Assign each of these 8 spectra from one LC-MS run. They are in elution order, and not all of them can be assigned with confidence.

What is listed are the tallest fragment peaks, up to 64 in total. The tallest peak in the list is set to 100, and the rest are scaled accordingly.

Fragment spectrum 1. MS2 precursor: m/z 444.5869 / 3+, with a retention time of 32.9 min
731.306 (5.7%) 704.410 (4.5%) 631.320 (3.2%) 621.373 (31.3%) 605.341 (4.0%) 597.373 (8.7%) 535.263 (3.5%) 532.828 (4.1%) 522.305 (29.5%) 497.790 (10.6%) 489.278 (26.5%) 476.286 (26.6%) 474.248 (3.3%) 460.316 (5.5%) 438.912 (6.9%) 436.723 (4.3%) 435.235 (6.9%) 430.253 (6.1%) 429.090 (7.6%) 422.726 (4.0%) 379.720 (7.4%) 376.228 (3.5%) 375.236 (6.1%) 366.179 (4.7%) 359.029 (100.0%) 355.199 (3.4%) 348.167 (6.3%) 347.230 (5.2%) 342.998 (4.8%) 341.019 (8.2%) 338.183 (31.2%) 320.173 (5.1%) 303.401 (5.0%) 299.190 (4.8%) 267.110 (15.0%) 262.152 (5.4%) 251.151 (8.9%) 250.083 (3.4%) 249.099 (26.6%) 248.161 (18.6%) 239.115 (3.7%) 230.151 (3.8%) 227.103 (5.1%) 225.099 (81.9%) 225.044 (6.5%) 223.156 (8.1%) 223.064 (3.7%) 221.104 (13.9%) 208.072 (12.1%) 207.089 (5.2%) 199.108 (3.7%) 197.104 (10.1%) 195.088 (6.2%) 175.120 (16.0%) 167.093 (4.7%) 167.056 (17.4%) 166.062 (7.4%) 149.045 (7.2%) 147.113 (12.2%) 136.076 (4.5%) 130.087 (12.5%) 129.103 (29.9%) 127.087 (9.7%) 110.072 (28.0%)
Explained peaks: 110.07 -> immonium H; 129.10 -> y1-H2O; 130.09 -> y1-NH3; 147.11 -> y1; 197.10 -> a2; 207.09 -> b2-H2O; 225.10 -> b2; 230.15 -> y2-H2O; 248.16 -> y2; 299.19 -> y5^2; 320.17 -> b3-H2O; 338.18 -> b3; 347.23 -> y3; 376.23 -> y6-NH3^2; 435.24 -> b4; 436.72 -> b7^2; 438.91 -> precursor-NH3^3; 460.32 -> y4; 489.28 -> y8-NH3^2; 497.79 -> y8^2; 535.26 -> int PEK(carb)H; 597.37 -> y5
Putative peptide: SHIPEK(carb)HLVTK - very likely, 85%; else something else - long shot, 15%
Modified residues: carbamylation on K6
Calculated monoisotopic mass: 1330.7357 Da
Bond coverage: 8 of 10
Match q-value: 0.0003
Neutral mass: 1330.739 Da

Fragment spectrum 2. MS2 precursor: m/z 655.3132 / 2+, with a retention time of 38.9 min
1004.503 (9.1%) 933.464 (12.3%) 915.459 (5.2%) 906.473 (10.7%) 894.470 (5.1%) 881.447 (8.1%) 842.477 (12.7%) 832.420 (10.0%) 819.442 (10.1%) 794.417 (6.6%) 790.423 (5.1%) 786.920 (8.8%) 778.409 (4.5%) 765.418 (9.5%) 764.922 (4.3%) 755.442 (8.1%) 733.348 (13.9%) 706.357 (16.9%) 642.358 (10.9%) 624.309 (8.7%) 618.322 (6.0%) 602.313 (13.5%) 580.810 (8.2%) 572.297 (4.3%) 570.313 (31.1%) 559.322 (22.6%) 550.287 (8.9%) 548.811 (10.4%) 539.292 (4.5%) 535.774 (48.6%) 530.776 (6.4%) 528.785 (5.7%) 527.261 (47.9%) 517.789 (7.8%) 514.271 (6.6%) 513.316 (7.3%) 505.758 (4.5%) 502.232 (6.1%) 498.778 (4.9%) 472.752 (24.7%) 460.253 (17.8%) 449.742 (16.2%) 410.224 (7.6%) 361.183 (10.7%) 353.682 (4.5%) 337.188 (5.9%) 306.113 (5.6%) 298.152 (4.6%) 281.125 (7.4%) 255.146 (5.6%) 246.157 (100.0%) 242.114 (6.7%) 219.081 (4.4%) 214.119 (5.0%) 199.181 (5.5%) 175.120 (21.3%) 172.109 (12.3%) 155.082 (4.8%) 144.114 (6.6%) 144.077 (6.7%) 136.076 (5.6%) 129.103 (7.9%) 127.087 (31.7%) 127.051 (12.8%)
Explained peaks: 175.12 -> y1; 242.11 -> b3-CH4SO; 306.11 -> b3; 618.32 -> y6; 733.35 -> y7; 832.42 -> y8; 915.46 -> y9-H2O; 933.46 -> y9; 1004.50 -> y10
Putative peptide: SAM(ox)ATVDELSGGR - likely, 80%; else something else - long shot, 20%
Neutral mass: 1308.612 Da

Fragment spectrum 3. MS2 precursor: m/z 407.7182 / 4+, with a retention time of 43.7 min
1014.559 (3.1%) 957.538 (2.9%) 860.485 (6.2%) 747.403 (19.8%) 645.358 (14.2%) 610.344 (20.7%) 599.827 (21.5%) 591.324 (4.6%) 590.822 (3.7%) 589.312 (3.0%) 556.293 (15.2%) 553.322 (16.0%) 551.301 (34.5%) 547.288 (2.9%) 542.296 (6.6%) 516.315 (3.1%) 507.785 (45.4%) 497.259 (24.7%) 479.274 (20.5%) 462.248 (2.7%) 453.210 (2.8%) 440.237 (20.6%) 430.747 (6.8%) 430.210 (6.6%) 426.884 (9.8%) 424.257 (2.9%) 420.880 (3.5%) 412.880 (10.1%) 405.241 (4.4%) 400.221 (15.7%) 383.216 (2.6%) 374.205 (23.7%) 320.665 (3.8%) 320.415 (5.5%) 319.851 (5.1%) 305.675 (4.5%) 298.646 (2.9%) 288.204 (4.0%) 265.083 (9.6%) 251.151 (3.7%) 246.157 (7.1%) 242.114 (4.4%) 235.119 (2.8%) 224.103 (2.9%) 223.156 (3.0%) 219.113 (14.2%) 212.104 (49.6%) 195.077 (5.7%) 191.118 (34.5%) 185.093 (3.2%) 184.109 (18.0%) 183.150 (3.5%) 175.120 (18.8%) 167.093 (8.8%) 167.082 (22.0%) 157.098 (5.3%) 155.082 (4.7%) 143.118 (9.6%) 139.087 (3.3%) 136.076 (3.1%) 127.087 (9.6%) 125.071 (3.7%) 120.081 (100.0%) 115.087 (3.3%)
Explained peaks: 120.08 -> immonium F; 127.09 -> int GP-CO; 155.08 -> int GP; 157.10 -> int PS-CO; 167.08 -> int PS-H2O; 175.12 -> y1; 184.11 -> int PN-CO; 185.09 -> int PS; 191.12 -> a2; 212.10 -> int PN; 219.11 -> b2; 223.16 -> int LH-CO; 224.10 -> int PSG-H2O; 242.11 -> int PSG; 246.16 -> y2; 251.15 -> int LH; 305.68 -> y5^2; 319.85 -> y8^3; 374.21 -> y6^2; 400.22 -> y11^3; 430.21 -> b4; 430.75 -> y7^2; 440.24 -> y3; 453.21 -> int PNPSG; 479.27 -> y8^2; 497.26 -> y4; 507.79 -> y9^2; 542.30 -> y10-H2O^2; 551.30 -> y10^2; 589.31 -> int PSGPLH; 590.82 -> y11-H2O^2; 591.32 -> y11-H2O^2 isotope; 599.83 -> y11^2; 610.34 -> y5; 747.40 -> y6; 860.49 -> y7; 957.54 -> y8; 1014.56 -> y9
Putative peptide: FAPNPSGPLHIGH(cam)AR - likely, 70%; else something else - long shot, 30%
Neutral mass: 1626.844 Da

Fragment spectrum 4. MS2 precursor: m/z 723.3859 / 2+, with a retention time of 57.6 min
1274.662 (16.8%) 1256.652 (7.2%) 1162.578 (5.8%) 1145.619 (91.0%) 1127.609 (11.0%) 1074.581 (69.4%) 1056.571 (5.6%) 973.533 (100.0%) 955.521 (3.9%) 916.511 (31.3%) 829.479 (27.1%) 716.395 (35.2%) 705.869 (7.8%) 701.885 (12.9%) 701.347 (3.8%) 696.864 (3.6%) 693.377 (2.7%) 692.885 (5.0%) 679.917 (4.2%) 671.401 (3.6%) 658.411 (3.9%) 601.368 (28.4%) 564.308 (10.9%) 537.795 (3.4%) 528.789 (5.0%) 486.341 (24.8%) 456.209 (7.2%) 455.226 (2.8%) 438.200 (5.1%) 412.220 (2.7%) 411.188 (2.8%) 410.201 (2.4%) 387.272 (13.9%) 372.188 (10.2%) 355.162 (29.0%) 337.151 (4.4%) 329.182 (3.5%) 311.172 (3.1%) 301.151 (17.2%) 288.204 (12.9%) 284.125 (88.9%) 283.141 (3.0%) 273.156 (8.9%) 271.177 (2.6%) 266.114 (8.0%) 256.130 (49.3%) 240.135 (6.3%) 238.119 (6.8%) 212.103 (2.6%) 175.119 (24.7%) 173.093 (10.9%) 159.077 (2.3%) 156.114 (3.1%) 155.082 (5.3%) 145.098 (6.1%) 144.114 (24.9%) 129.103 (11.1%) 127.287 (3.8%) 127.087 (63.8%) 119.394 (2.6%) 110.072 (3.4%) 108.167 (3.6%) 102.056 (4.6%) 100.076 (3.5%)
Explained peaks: 102.06 -> immonium E; 144.11 -> a1; 145.10 -> int AT-CO; 155.08 -> int AT-H2O; 159.08 -> int TG; 173.09 -> int AT; 175.12 -> y1; 271.18 -> y2-NH3; 273.16 -> a2; 283.14 -> b2-H2O; 284.13 -> b2-NH3; 288.20 -> y2; 301.15 -> b2; 355.16 -> b3-NH3; 372.19 -> b3; 387.27 -> y3; 455.23 -> b4-H2O; 456.21 -> b4-NH3; 486.34 -> y4; 528.79 -> y10-H2O^2; 537.80 -> y10^2; 564.31 -> y11-H2O^2; 601.37 -> y5; 716.40 -> y6; 829.48 -> y7; 916.51 -> y8; 955.52 -> y9-H2O; 973.53 -> y9; 1056.57 -> y10-H2O; 1074.58 -> y10; 1127.61 -> y11-H2O; 1145.62 -> y11; 1256.65 -> y12-H2O; 1274.66 -> y12
Putative peptide: K(carb)EATGSLDDVVLR - very likely, 90%
Modified residues: carbamylation on K1
Calculated monoisotopic mass: 1444.7522 Da
Bond coverage: 12 of 12
Neutral mass: 1444.757 Da

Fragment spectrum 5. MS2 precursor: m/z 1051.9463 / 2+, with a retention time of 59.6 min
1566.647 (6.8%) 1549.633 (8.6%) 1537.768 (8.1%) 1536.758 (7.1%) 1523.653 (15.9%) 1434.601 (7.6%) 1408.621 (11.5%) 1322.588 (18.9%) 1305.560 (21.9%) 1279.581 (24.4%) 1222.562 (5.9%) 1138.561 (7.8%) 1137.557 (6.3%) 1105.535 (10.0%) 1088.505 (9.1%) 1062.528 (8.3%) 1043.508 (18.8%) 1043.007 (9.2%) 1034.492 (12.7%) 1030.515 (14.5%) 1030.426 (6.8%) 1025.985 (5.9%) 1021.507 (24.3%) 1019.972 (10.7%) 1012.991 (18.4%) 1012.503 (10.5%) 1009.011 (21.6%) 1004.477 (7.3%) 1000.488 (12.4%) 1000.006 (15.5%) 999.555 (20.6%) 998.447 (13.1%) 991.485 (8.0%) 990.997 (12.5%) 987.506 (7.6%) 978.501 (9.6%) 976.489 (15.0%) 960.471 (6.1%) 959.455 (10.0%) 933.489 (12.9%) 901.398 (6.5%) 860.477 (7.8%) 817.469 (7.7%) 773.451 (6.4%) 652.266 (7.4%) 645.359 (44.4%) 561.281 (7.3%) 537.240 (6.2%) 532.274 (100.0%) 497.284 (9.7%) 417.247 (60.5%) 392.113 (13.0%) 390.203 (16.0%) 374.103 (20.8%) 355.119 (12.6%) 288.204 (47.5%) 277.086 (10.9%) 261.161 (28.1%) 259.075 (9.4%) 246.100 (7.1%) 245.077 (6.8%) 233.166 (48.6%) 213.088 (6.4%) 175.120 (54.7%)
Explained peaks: no assignments
Putative peptide: none found
Neutral mass: 2101.878 Da

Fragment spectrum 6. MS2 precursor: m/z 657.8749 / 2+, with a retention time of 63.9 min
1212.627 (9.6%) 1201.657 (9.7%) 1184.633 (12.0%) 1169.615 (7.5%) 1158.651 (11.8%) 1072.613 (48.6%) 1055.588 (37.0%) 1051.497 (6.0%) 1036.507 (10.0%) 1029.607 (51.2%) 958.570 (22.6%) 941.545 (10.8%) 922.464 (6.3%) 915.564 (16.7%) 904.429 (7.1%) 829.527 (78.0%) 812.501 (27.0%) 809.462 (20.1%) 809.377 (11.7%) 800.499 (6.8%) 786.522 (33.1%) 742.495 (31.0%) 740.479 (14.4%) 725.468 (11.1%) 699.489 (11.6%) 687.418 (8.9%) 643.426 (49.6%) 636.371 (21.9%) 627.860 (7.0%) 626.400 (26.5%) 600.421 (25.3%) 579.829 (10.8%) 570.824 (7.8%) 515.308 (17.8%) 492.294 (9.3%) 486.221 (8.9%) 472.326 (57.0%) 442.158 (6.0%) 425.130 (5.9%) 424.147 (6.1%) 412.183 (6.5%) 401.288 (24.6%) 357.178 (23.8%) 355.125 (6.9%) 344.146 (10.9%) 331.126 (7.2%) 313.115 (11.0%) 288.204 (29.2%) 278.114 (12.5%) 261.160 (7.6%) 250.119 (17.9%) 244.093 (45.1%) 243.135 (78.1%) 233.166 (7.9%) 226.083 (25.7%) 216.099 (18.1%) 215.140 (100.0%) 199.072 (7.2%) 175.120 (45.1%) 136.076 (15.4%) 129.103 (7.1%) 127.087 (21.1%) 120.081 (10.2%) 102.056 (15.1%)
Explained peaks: 102.06 -> immonium E; 175.12 -> y1; 215.14 -> a2; 216.10 -> int EN-CO; 226.08 -> int EN-H2O; 243.14 -> b2; 244.09 -> int EN; 288.20 -> y2; 313.12 -> int NES-H2O; 331.13 -> int NES; 357.18 -> b3; 401.29 -> y3; 472.33 -> y4; 486.22 -> b4; 570.82 -> b10^2; 626.40 -> y5-NH3; 643.43 -> y5; 725.47 -> y6-NH3; 742.50 -> y6; 812.50 -> y7-NH3; 829.53 -> y7; 941.55 -> y8-NH3; 958.57 -> y8; 1055.59 -> y9-NH3; 1072.61 -> y9; 1184.63 -> y10-NH3; 1201.66 -> y10
Putative peptide: IENESVK(carb)ALLR - very likely, 90%
Modified residues: carbamylation on K7
Calculated monoisotopic mass: 1313.7303 Da
Bond coverage: 10 of 10
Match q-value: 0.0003
Neutral mass: 1313.735 Da

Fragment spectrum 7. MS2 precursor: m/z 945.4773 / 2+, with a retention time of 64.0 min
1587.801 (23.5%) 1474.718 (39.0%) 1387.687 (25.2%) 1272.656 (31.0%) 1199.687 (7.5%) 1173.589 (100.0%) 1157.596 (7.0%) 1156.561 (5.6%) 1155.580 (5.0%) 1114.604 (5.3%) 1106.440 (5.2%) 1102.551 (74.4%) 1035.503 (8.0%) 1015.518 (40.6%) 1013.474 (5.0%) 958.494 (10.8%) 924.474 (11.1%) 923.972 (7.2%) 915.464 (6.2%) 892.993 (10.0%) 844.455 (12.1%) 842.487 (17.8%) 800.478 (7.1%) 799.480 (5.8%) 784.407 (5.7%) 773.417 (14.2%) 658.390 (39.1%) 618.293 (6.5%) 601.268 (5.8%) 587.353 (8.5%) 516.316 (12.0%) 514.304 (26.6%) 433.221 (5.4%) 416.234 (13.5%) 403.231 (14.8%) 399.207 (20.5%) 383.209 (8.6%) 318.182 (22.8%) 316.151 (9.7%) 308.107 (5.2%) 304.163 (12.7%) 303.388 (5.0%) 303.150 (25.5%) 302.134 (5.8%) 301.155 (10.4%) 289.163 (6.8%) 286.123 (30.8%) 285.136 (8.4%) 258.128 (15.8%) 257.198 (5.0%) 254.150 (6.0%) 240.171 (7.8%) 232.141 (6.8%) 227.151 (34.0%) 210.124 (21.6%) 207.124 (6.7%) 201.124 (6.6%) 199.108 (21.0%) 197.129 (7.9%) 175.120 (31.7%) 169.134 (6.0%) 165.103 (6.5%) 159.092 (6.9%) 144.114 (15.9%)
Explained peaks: 144.11 -> a1; 175.12 -> y1; 201.12 -> int LS; 285.14 -> b2-H2O; 286.12 -> b2-NH3; 302.13 -> int SDV; 303.15 -> b2; 304.16 -> y2; 316.15 -> int LSD; 399.21 -> b3-NH3; 403.23 -> y3; 416.23 -> b3; 516.32 -> y4; 587.35 -> y5; 601.27 -> b5-NH3; 618.29 -> b5; 658.39 -> y6; 773.42 -> y7; 844.46 -> y8; 958.49 -> y9; 1015.52 -> y10; 1102.55 -> y11; 1155.58 -> y12-H2O; 1156.56 -> y12-NH3; 1173.59 -> y12; 1272.66 -> y13; 1387.69 -> y14; 1474.72 -> y15; 1587.80 -> y16
Putative peptide: (carb)-KMLSDVASGNADAALVER - toss-up, 45%; else K(carb)MLSDVASGNADAALVER - toss-up, 40%
Neutral mass: 1888.940 Da

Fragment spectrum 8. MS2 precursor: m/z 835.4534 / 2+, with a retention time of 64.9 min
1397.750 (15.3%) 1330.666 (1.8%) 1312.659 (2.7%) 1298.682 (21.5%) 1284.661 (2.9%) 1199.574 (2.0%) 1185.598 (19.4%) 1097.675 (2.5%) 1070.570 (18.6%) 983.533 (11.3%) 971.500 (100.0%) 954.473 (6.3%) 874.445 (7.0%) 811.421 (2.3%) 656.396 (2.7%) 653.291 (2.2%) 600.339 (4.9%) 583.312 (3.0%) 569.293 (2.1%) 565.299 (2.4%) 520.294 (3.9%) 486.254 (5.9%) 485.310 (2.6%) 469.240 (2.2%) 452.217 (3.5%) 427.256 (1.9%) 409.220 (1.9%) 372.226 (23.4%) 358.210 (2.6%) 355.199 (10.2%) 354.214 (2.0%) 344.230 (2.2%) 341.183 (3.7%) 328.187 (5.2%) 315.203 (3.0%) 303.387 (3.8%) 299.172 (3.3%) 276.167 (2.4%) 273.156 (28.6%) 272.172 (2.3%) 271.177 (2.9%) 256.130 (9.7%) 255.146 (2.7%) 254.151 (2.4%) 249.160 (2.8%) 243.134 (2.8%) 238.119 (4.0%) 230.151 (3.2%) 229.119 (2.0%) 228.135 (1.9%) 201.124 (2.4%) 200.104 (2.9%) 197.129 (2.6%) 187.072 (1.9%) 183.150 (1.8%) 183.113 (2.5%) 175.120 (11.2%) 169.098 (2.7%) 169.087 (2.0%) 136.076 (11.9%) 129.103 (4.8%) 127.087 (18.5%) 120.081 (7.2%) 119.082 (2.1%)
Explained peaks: 175.12 -> y1; 197.13 -> int VP; 201.12 -> int ID-CO; 229.12 -> int ID; 255.15 -> b2-H2O; 256.13 -> b2-NH3; 271.18 -> int K(carb)V; 273.16 -> b2; 276.17 -> y2; 328.19 -> int VID; 344.23 -> a3; 354.21 -> b3-H2O; 355.20 -> b3-NH3; 372.23 -> b3; 427.26 -> int VIDV; 452.22 -> int PPQE; 485.31 -> b4; 486.25 -> y8^2; 520.29 -> y4; 583.31 -> b5-NH3; 600.34 -> b5; 874.45 -> y7; 954.47 -> y8-NH3; 971.50 -> y8; 1070.57 -> y9; 1185.60 -> y10; 1298.68 -> y11; 1397.75 -> y12
Putative peptide: TK(carb)VIDVPPQEMITR - very likely, 85%; else something else - long shot, 15%
Modified residues: carbamylation on K2
Calculated monoisotopic mass: 1668.8869 Da
Bond coverage: 9 of 13
Neutral mass: 1668.892 Da

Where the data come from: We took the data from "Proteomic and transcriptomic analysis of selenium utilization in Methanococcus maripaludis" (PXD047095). Taxonomy: Methanococcus maripaludis. Recorded for this sample: strain: JJ (DSM 2067); genome: CP026606; material: cells; medium: McSe medium. Proteolytic enzyme: trypsin. Run on Q Exactive, fragmented with HCD.